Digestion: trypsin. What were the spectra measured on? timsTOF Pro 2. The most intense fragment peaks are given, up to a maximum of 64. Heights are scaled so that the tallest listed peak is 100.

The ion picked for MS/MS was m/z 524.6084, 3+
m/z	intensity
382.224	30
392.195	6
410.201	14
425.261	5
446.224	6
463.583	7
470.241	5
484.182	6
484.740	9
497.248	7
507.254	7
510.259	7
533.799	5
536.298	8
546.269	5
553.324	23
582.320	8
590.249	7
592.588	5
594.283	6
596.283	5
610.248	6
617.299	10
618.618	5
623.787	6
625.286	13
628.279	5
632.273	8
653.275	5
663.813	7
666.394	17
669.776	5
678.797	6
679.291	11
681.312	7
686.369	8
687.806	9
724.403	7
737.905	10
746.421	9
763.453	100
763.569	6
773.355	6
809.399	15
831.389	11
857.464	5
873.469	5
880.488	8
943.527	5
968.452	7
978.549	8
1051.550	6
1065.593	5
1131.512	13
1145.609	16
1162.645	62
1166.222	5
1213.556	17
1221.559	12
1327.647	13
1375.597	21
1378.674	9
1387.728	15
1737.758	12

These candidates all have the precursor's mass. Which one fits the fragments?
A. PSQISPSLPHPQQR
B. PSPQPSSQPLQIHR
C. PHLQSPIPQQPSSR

PSPQPSSQPLQIHR, option B.

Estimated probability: 99%
Interpreted peaks:
392.195	b4-H2O
410.201	b4
425.261	y3
507.254	b5
536.298	y4-NH3
553.324	y4
594.283	b6
666.394	y5
681.312	b7
737.905	y13++
746.421	y6-NH3
763.453	y6
978.549	y8
1065.593	y9
1145.609	y10-NH3
1162.645	y10
1387.728	y12